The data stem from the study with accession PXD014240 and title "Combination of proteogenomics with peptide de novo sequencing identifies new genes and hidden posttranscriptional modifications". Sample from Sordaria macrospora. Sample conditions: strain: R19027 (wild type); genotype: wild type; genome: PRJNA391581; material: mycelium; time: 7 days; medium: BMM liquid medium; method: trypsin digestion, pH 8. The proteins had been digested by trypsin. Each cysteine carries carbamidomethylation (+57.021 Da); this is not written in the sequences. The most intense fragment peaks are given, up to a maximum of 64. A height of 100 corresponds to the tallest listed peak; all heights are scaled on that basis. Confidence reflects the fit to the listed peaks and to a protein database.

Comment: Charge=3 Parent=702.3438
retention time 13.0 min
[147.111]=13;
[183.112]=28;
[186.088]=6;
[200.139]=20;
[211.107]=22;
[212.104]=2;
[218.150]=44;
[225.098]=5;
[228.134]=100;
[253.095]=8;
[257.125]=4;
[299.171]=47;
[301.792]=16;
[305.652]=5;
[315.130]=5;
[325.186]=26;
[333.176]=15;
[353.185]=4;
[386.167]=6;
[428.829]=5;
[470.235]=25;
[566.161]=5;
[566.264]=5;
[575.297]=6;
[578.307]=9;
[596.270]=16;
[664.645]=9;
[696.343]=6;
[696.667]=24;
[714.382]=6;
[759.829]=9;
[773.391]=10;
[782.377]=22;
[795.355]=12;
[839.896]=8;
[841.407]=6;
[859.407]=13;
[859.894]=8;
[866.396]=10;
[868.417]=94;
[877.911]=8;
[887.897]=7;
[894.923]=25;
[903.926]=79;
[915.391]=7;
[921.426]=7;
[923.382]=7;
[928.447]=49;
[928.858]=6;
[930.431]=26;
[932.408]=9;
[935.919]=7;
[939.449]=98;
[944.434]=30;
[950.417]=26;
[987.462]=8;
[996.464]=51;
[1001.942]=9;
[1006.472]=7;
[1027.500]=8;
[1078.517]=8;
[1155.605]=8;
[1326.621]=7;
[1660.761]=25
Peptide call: LNAAGDAISDKVSENKHDAK + a sodium ion in place of a proton (+21.982 Da) (site open)
Probability correct: 90%
Ions assigned:
147.111 y1
186.088 int(NA)
200.139 a2
211.107 b2-NH3
218.150 y2
225.098 int(HD-CO)
228.134 b2
253.095 int(HD)
257.125 int(NAA)
299.171 b3
315.130 int(AAGD)
333.176 y3
353.185 b4-NH3
470.235 y4
578.307 y10++
596.270 b7-NH3
664.645 y19+++
696.343 p-H2O+++
696.667 p-NH3+++
773.391 y14-H2O++
782.377 y14++
839.896 y15++
841.407 y7
859.407 y16-H2O++
859.894 y16-NH3++
868.417 y16++
877.911 b17-H2O++
894.923 y17-H2O++
903.926 y17++
928.447 y8
930.431 y18-H2O++
932.408 b10-H2O
935.919 b18-NH3++
939.449 y18++
944.434 b18++
950.417 b10
987.462 y19-H2O++
996.464 y19++
1027.500 y9
1078.517 b11
1155.605 y10
1660.761 y15-H2O